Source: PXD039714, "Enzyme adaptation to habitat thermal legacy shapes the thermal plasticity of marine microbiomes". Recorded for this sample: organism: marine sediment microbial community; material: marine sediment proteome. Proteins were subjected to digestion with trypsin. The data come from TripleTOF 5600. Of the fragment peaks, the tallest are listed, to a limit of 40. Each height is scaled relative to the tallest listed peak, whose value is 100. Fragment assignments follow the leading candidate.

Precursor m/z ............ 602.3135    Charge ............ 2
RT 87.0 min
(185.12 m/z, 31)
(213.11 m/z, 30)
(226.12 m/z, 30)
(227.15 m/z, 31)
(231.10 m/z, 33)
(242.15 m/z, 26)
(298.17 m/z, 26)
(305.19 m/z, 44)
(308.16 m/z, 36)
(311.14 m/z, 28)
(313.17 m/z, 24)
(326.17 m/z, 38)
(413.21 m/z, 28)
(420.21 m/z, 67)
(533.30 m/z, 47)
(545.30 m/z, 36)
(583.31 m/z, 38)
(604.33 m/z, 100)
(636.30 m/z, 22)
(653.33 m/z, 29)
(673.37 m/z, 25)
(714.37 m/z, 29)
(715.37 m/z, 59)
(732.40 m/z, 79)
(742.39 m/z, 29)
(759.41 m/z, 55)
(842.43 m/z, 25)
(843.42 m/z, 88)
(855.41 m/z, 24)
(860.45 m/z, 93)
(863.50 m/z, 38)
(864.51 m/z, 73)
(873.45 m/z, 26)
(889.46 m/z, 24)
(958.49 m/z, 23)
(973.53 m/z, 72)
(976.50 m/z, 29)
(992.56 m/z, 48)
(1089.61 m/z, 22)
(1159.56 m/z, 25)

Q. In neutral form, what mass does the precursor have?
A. In daltons, 1202.612, from (m/z − 1.00728) × 2.

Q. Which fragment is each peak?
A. 305.19: y3 +SAK | 420.21: y4 +D | 533.30: y5 +I | 604.33: y6 +A | 732.40: y7 +Q | 860.45: y8 +Q | 973.53: y9 +I | 231.10: b2 +ET | 714.37: y7-H2O | 715.37: y7-NH3 | 842.43: y8-H2O | 843.42: y8-NH3 | 326.17: b3-H2O | 653.33: b6-H2O | 242.15: internal-IQ

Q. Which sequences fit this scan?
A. ETIQQAIDSAK - 0.99

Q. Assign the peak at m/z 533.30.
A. At m/z 533.30 the ion is y5, which denotes the last 5 residues (IDSAK), charge 1+.

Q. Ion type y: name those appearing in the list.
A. y3, y4, y5, y6, y7, y8 and y9.

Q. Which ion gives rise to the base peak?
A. The ion y6 accounts for m/z 604.33: the last 6 residues (AIDSAK), charge 1+.

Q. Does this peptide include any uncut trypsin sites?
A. None were missed.